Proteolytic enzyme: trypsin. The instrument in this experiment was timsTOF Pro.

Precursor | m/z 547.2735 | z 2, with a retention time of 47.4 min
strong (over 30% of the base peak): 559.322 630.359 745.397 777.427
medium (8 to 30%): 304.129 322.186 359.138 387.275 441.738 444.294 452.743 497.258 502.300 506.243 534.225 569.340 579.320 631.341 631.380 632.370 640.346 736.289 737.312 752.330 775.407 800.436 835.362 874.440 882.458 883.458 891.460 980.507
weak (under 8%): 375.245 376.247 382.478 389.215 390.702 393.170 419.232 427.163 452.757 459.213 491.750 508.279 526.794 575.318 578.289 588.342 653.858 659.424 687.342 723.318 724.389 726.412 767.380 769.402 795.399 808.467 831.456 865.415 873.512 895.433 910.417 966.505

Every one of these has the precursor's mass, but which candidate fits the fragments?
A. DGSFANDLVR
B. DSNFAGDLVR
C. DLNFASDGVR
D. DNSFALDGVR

B. Matched b and y ions by option: 2 for A, 6 for B, 1 for C and 4 for D.

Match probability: 0.99
Assignments: 559.322 is y5+, 630.359 is y6+, 777.427 is y7+, 387.275 is y3+, 874.440 is y8-NH3+, 502.300 is y4+, 389.215 is y7++